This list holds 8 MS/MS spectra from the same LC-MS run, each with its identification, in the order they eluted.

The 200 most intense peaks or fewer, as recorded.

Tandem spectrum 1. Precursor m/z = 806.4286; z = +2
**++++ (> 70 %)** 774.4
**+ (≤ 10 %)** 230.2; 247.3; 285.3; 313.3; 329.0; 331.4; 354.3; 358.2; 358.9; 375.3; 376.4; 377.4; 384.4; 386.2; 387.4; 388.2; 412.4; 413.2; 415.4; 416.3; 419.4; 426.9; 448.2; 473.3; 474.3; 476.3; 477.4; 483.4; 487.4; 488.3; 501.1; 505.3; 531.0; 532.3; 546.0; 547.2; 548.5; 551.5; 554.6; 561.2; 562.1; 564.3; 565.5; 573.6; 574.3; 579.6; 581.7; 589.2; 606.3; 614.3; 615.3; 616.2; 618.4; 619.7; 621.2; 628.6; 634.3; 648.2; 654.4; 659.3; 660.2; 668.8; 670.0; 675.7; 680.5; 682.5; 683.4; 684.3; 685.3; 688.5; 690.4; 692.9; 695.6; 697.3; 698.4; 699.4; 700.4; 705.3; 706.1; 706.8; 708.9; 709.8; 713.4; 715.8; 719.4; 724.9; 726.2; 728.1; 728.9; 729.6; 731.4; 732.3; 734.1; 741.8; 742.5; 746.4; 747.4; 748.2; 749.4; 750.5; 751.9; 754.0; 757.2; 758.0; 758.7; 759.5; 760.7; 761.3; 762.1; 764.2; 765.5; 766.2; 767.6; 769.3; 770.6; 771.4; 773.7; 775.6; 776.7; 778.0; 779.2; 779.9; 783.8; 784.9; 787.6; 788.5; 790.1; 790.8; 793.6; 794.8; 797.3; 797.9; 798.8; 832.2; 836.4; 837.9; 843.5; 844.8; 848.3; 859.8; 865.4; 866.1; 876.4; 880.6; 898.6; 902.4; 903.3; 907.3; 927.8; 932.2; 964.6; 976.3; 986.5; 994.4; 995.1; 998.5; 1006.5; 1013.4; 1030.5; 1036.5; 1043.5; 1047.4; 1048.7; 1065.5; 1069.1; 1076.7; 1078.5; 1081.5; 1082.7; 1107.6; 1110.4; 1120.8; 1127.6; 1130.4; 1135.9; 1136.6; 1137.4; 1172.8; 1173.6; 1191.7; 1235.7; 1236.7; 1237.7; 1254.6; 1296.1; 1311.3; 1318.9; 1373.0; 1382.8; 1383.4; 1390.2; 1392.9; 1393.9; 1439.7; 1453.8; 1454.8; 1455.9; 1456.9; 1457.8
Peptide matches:
- (tmt)-M(ox)VAAEC(cam)SLEK(tmt), probability 90%
Modifications: a TMT 6/10/11-plex tag on the N-terminus, oxidation on M1, carbamidomethylation on C6 and a TMT 6/10/11-plex tag on K10
Backbone bonds with an ion: 2 of 9
Protein: 6-deoxyerythronolide-B synthase EryA1 (PAPYR_2110, A0ABQ8UUU9)
Peak assignments: y1 376.4, precursor-H2O^2 797.3, y8 1136.6

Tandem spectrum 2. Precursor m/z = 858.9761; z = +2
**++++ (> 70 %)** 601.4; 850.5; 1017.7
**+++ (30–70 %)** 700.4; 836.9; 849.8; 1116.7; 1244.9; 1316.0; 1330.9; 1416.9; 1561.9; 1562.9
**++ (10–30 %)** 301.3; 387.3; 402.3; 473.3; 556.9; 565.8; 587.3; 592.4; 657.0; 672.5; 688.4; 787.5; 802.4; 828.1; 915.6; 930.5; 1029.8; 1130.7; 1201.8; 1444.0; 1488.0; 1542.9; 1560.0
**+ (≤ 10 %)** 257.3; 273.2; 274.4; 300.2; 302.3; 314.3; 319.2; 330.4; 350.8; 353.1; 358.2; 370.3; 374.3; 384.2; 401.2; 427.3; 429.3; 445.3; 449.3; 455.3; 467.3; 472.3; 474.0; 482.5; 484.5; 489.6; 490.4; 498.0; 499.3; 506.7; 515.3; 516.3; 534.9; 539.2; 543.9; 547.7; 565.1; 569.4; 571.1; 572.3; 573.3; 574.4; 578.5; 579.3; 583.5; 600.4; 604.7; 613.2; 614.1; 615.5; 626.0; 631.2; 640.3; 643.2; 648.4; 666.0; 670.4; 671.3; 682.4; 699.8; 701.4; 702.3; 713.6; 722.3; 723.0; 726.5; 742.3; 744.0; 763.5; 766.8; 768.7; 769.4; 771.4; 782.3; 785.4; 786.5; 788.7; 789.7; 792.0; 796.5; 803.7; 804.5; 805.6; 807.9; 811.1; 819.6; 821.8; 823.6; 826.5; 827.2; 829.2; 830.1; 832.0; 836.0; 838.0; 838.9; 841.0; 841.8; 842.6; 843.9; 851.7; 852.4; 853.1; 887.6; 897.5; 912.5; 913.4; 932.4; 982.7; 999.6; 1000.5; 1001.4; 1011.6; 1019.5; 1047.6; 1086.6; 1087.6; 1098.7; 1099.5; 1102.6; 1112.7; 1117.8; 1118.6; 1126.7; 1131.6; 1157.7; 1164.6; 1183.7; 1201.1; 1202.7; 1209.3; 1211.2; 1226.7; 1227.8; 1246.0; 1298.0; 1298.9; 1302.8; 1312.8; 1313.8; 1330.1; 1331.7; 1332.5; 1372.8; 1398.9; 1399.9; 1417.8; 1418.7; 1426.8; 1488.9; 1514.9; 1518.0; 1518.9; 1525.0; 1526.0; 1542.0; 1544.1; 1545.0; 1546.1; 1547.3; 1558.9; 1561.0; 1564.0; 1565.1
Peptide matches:
- (tmt)-ATAQVSQNTAELVR, probability 99%
Modifications: a TMT 6/10/11-plex tag on the N-terminus
Backbone bonds with an ion: 13 of 13
Protein: U3 small nucleolar RNA-associated protein 6 (PAPYR_1408, A0ABQ8USW3)
Peak assignments: a1 273.2, b1 301.3, a2 374.3, b2-H2O 384.2, y3 387.3, b2 402.3, a3 445.3, b3-H2O 455.3, b3 473.3, y4 516.3, a4 573.3, b4-H2O 583.5, y5 587.3, b4 601.4, y6-H2O 670.4, y6-H2O isotope 671.3, a5 672.5, y6 688.4, b5 700.4, b5 isotope 701.4, b6-H2O 769.4, b6 787.5, y7 802.4, precursor-H2O^2 850.5, b7-H2O 897.5, b7 915.6, y8 930.5, y9-H2O 999.6, y9 1017.7, b8 1029.8, y10 1116.7, y10 isotope 1117.8, b9 1130.7, b9 isotope 1131.6, b10-H2O 1183.7, b10 1201.8, b10 isotope 1202.7, y11-H2O 1226.7, y11-NH3 1227.8, y11 1244.9, y11 isotope 1246.0, b11-H2O 1312.8, b11-NH3 1313.8, y12 1316.0, b11 1330.9, b11 isotope 1331.7, y13-H2O 1398.9, y13-NH3 1399.9, y13 1416.9, y13 isotope 1417.8, b12 1444.0, a13 1514.9, b13 1542.9, b13 isotope 1544.1

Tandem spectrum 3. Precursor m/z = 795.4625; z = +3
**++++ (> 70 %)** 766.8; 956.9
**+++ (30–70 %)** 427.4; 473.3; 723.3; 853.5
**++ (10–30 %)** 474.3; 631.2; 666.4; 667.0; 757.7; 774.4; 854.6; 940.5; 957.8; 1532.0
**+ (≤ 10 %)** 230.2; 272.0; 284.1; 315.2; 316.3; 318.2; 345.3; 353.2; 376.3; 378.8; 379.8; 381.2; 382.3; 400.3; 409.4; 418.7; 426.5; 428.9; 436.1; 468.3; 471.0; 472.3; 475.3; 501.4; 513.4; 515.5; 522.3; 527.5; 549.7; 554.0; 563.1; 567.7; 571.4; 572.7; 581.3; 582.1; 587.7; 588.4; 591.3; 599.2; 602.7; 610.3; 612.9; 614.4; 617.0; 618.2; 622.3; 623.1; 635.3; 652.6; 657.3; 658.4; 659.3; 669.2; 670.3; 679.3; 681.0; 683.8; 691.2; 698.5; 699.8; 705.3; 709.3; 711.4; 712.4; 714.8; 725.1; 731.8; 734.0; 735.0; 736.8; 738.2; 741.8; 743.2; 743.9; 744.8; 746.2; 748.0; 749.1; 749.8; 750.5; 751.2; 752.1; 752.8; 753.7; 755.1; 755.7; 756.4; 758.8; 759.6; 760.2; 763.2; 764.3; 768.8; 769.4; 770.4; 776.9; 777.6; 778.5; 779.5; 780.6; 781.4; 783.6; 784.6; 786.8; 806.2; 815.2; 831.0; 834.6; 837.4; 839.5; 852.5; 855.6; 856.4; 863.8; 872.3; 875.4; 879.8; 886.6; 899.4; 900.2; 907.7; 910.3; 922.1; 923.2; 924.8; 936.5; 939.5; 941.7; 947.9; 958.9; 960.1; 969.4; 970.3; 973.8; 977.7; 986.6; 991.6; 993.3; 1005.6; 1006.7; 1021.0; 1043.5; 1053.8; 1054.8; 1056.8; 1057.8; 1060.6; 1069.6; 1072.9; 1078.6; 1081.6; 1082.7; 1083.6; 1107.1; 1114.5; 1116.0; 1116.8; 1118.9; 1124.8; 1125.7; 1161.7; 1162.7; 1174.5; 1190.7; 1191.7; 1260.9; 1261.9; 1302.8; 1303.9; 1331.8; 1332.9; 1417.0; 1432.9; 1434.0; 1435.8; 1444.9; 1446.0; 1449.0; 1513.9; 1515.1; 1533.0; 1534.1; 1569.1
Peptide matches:
- (tmt)-DRPLPAGPQVALSPPADPK(tmt), probability 99%
Modifications: a TMT 6/10/11-plex tag on the N-terminus and a TMT 6/10/11-plex tag on K19
Backbone bonds with an ion: 8 of 18
Protein: Ribosome biogenesis protein NSA2 (PAPYR_5619, A0ABQ8UME6)
Peak assignments: y1 376.3, y5^2 378.8, y6^2 427.4, y7^2 471.0, y2 473.3, y2 isotope 474.3, y3 588.4, b10^2 631.2, b11^2 666.4, b12^2 723.3, y5 756.4, b13-H2O^2 757.7, b13^2 766.8, b14^2 815.2, y6 853.5, y6 isotope 854.6, y7 940.5, b17^2 956.9, y8 1053.8, y8 isotope 1054.8, b12 1444.9, b12 isotope 1446.0, b13 1532.0, b13 isotope 1533.0

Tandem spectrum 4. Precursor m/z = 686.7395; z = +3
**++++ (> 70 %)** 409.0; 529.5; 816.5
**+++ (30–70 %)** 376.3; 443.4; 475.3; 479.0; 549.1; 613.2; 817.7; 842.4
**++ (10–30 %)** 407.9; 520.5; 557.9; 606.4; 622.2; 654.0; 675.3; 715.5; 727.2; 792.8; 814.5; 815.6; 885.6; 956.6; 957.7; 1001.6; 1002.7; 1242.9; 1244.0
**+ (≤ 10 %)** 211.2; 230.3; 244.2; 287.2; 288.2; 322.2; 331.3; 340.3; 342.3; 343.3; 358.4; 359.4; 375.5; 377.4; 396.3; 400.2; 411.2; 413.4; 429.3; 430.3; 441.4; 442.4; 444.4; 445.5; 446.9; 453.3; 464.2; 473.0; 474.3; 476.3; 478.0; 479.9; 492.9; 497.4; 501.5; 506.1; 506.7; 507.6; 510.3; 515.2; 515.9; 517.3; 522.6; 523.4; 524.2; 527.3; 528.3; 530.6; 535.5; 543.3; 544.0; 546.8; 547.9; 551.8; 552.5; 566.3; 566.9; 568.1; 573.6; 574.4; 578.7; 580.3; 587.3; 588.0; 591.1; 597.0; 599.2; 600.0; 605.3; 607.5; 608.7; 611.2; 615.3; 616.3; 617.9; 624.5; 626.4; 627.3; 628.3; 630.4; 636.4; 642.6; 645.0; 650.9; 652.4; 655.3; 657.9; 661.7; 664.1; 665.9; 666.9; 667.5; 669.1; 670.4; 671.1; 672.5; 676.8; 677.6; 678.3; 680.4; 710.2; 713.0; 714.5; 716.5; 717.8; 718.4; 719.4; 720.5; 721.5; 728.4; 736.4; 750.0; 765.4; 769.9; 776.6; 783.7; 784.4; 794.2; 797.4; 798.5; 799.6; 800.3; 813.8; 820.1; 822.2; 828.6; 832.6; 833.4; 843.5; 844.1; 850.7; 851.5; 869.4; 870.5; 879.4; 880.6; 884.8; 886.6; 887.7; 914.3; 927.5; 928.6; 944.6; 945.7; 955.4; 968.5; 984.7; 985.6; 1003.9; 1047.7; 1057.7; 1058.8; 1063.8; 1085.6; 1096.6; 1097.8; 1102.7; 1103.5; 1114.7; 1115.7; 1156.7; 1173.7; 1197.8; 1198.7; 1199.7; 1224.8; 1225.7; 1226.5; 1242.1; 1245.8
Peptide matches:
- (tmt)-TADVVVAATGQPLMVK(tmt), probability 99%
Modifications: a TMT 6/10/11-plex tag on the N-terminus and a TMT 6/10/11-plex tag on K16
Backbone bonds with an ion: 13 of 15
Protein: Bifunctional protein FolD 2 (PAPYR_3253, A0ABQ8USU7)
Peak assignments: y1 376.3, y1 isotope 377.4, b6^2 407.9, y5^2 409.0, b7^2 443.4, y2 475.3, y2 isotope 476.3, b8^2 479.0, b3 517.3, b9-H2O^2 520.5, b9^2 529.5, b10-H2O^2 549.1, y8^2 551.8, b10^2 557.9, y3 606.4, y3 isotope 607.5, b11-H2O^2 613.2, b4 616.3, b12^2 670.4, y11^2 672.5, b5 715.5, b5 isotope 716.5, y4 719.4, y4 isotope 720.5, b13^2 727.2, b14^2 792.8, y5-H2O 798.5, y5-H2O isotope 799.6, b6 814.5, y5 816.5, y5 isotope 817.7, b15^2 842.4, b7 885.6, b7 isotope 886.6, y6 944.6, b8 956.6, b8 isotope 957.7, y7 1001.6, b9 1057.7, b9 isotope 1058.8, y8 1102.7, b10 1114.7, b10 isotope 1115.7

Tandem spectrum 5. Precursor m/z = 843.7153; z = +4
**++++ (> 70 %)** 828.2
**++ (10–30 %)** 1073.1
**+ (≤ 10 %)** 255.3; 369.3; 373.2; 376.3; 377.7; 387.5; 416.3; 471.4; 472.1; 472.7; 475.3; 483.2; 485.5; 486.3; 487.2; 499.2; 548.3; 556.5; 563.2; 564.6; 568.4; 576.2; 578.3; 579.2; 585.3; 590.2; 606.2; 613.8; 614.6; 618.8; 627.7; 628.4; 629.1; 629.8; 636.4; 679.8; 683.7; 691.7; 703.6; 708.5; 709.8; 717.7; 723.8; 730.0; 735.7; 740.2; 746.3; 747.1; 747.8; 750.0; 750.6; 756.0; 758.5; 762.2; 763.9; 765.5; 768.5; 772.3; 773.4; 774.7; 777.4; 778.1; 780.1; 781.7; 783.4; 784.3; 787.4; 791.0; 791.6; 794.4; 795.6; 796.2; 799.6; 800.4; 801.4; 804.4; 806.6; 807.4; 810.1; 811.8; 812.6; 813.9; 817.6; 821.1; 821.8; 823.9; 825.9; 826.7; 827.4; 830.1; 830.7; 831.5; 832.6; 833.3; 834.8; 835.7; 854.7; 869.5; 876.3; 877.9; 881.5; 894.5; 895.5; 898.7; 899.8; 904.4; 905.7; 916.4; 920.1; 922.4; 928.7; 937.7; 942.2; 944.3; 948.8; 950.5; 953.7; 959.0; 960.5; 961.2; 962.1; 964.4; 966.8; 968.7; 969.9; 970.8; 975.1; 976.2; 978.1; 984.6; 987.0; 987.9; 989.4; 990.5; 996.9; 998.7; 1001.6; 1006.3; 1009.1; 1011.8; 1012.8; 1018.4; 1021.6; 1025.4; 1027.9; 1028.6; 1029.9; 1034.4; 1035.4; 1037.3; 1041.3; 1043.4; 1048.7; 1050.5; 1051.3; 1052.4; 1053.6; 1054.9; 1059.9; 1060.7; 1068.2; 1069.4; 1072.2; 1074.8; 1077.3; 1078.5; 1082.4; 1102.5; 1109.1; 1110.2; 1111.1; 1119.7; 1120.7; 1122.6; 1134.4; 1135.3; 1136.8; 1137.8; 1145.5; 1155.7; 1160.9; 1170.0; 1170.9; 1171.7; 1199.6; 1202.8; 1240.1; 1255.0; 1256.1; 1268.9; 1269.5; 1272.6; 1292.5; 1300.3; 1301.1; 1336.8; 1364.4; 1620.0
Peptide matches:
- (tmt)-EGK(tmt)PVWVPFVRPGEAQLEFTM(ox)LNPR, probability 99%
Modifications: a TMT 6/10/11-plex tag on the N-terminus, a TMT 6/10/11-plex tag on K3 and oxidation on M21
Backbone bonds with an ion: 6 of 24
Protein: Dolichyl-diphosphooligosaccharide--protein glycosyltransferase 48 kDa subunit (PAPYR_4005, A0ABQ8UM99)
Peak assignments: b3^2 387.5, b5^2 485.5, b6^2 578.3, b7^2 627.7, b14^3 679.8, y7 894.5, y7 isotope 895.5, y18^2 1059.9

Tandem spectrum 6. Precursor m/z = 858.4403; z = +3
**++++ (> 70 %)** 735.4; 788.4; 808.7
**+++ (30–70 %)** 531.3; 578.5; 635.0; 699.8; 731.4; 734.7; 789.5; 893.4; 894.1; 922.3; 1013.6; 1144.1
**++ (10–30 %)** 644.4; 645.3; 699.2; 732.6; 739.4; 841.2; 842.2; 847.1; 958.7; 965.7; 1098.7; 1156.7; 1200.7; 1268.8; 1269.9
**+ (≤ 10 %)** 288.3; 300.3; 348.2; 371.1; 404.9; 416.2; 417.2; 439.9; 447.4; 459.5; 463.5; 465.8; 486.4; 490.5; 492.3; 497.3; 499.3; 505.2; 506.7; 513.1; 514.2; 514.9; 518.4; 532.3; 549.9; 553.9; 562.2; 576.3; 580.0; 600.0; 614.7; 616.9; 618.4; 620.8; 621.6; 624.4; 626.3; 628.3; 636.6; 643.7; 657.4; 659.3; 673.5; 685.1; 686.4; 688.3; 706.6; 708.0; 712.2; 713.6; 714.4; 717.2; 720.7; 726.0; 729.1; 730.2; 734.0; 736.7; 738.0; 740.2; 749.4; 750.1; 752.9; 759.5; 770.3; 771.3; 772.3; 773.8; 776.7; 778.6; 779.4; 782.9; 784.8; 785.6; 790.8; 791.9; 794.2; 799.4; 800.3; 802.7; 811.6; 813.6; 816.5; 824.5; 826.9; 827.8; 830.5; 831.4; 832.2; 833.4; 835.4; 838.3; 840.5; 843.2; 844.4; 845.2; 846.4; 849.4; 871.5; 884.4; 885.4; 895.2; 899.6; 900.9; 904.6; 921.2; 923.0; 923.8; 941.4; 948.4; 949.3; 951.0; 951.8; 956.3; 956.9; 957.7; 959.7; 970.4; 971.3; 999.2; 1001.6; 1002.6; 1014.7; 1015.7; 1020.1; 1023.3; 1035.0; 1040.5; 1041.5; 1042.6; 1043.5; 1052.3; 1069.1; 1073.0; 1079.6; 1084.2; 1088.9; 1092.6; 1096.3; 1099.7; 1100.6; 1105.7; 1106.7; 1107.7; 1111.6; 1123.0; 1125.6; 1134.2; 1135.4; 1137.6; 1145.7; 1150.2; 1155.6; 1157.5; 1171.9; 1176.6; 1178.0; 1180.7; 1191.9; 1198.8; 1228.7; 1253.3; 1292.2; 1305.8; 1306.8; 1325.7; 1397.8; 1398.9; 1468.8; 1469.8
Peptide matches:
- (tmt)-QFAYC(cam)AQGIEAFVAGSLNELR, probability 99%
Modifications: a TMT 6/10/11-plex tag on the N-terminus and carbamidomethylation on C5
Backbone bonds with an ion: 15 of 20
Protein: acetyl-CoA carboxytransferase (PAPYR_5624, A0ABQ8UHD7)
Peak assignments: y2 288.3, y3 417.2, y4 531.3, y4 isotope 532.3, b3 576.3, b8^2 578.5, b9^2 635.0, y5 644.4, b10^2 699.2, y6 731.4, b11^2 734.7, b4 739.4, b4 isotope 740.2, y7-NH3 771.3, y7-NH3 isotope 772.3, y7 788.4, y7 isotope 789.5, b12^2 808.7, b14^2 893.4, b5 899.6, b15^2 922.3, y9 958.7, y9 isotope 959.7, b16^2 965.7, b7 1098.7, b7 isotope 1099.7, y10 1105.7, y10 isotope 1106.7, b8 1155.6, y11 1176.6, b9 1268.8, b10 1397.8, b11 1468.8

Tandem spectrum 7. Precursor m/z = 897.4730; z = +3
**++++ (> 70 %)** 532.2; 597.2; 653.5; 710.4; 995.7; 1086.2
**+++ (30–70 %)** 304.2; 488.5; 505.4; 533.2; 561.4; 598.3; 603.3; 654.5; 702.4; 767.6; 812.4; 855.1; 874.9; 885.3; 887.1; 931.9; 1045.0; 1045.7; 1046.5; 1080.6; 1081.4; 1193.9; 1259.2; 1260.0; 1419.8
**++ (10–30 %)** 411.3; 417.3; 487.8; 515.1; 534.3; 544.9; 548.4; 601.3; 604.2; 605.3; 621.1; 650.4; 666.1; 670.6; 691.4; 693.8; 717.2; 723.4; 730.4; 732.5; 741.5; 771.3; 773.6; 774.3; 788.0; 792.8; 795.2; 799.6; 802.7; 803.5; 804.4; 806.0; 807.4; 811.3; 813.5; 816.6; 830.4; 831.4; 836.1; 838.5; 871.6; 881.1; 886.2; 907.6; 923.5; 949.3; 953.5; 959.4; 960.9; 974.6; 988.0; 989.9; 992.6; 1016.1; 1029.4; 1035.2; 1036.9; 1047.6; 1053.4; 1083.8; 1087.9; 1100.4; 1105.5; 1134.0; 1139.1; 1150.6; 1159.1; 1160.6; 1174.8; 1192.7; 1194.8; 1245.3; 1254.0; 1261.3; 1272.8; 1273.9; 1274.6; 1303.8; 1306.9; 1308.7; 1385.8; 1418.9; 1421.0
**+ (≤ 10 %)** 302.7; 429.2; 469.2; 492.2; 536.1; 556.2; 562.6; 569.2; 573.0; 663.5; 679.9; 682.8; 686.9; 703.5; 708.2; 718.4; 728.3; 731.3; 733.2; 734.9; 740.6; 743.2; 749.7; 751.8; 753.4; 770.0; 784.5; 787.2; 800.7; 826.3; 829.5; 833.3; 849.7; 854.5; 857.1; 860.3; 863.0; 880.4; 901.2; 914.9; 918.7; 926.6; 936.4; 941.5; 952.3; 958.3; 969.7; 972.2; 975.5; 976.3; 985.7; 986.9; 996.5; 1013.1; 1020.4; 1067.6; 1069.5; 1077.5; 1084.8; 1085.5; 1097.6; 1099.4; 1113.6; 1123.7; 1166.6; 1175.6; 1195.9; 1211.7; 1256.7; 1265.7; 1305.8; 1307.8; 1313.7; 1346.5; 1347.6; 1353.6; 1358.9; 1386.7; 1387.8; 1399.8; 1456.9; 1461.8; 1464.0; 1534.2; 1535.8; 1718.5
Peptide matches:
- (tmt)-QENPLYFALLDAQQQVADLER, probability 99%
Modifications: a TMT 6/10/11-plex tag on the N-terminus
Backbone bonds with an ion: 10 of 20
Protein: C3H1-type domain-containing protein (PAPYR_428, A0ABQ8UVP3)
Peak assignments: y2 304.2, y3 417.3, b2-H2O 469.2, y4 532.2, y4 isotope 533.2, b3 601.3, y5 603.3, y6 702.4, y6 isotope 703.5, b10^2 710.4, b11^2 767.6, y7 830.4, y18^2 1045.7, y9-NH3 1069.5, b8-NH3 1175.6, b19^2 1193.9, b9 1305.8

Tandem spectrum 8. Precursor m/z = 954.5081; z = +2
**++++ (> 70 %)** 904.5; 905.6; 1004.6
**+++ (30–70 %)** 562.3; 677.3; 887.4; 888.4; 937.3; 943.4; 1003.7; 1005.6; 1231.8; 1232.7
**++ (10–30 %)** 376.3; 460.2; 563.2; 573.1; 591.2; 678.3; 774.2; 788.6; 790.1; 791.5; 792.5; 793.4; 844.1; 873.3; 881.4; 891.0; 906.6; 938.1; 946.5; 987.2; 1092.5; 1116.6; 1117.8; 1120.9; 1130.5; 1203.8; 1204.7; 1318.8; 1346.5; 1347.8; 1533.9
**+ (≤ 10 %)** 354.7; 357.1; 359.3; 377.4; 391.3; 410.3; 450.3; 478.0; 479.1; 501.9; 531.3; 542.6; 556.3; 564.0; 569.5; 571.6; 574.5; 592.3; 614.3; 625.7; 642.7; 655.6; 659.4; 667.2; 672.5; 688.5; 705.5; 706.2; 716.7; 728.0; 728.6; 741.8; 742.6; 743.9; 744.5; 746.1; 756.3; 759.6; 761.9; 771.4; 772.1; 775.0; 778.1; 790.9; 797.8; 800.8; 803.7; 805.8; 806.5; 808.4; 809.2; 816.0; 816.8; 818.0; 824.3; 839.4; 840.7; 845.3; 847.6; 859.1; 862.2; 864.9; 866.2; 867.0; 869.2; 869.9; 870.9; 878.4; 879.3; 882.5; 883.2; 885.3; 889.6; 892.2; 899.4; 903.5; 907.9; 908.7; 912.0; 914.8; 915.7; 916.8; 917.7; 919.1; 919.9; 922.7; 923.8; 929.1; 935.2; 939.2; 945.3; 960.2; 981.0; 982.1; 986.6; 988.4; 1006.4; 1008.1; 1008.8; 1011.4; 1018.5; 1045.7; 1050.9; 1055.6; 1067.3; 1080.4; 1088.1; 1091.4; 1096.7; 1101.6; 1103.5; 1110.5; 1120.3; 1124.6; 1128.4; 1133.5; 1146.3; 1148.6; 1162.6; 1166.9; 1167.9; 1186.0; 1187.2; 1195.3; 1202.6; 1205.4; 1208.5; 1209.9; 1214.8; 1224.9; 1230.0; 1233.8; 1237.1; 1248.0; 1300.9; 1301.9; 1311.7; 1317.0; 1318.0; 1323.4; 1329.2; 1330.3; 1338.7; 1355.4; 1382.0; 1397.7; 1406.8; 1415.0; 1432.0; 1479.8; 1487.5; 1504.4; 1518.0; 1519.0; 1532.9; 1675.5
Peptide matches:
- (ac)-SNFSLNSLVNLDWK(tmt), probability 99%
Modifications: acetylation on the N-terminus and a TMT 6/10/11-plex tag on K14
Backbone bonds with an ion: 9 of 13
Protein: COMM domain-containing protein (PAPYR_2363, A0ABQ8UVB6)
Peak assignments: y1 376.3, y1 isotope 377.4, b3 391.3, b4-H2O 460.2, y2 562.3, y2 isotope 563.2, b5 591.2, b5 isotope 592.3, y3 677.3, y3 isotope 678.3, b6-NH3 688.5, b6 705.5, y11^2 759.6, b7 792.5, y5 904.5, y6 1003.7, b9 1004.6, b9 isotope 1005.6, b10-NH3 1101.6, y7 1116.6, y8 1203.8, b11 1231.8, b11 isotope 1232.7, y9 1318.0, b12 1346.5, y11 1518.0, b13 1532.9

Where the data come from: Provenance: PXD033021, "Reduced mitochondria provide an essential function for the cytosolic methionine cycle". Organism: Paratrimastix pyriformis. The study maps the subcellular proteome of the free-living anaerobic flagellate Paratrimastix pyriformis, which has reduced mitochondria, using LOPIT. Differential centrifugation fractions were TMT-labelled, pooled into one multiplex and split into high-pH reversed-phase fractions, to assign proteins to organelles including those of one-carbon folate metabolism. Enzyme used for proteolysis: trypsin. MS/MS on Orbitrap Fusion, fragmentation by CID. Fragment masses are of low resolution, good to about 0.5 m/z.